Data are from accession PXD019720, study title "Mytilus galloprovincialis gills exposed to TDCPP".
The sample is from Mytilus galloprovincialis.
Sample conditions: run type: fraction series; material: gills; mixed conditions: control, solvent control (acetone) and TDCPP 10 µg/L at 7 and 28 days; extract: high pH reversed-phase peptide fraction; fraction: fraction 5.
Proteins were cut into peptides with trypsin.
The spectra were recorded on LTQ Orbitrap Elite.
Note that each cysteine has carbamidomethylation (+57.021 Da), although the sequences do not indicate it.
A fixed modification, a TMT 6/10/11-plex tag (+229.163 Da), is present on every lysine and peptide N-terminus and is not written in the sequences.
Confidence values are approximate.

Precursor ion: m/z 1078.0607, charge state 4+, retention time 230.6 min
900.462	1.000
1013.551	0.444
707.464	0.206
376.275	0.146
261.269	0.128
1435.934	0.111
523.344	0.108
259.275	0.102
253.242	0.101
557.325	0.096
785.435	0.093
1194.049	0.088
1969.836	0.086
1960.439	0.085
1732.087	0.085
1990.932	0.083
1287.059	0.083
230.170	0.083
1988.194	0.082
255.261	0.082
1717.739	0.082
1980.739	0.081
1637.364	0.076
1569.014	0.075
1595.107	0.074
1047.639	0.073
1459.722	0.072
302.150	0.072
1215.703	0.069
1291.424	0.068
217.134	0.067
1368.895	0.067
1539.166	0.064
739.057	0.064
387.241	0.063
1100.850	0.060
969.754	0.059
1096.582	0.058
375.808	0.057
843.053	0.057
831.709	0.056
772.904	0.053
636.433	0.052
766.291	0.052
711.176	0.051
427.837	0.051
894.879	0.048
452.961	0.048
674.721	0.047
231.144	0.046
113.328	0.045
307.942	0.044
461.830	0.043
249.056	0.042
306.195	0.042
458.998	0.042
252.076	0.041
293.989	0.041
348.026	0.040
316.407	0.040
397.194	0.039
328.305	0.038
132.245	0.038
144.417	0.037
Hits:
#1 AAQGIDDIPFGITSNTDIFKEYEMESDGVALFK	strong
Modifications: only the fixed ones | Molecular formula: C186[13C]12H305N40[15N]3O61S | Calculated monoisotopic mass: 4308.2120 Da | Mass error: +0.4 ppm | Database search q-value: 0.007 | Measured neutral mass: 4308.214 Da | Order not fixed by the main ion series: A1-G4, I5-D6, P9-V29
Interpreted peaks: 230.170 = tag ion; 302.150 = internal PFG; 376.275 = y(1); 523.344 = y(2); 557.325 = b(4); 636.433 = y(3); 707.464 = y(4); 785.435 = b(6); 900.462 = b(7); 1013.551 = b(8)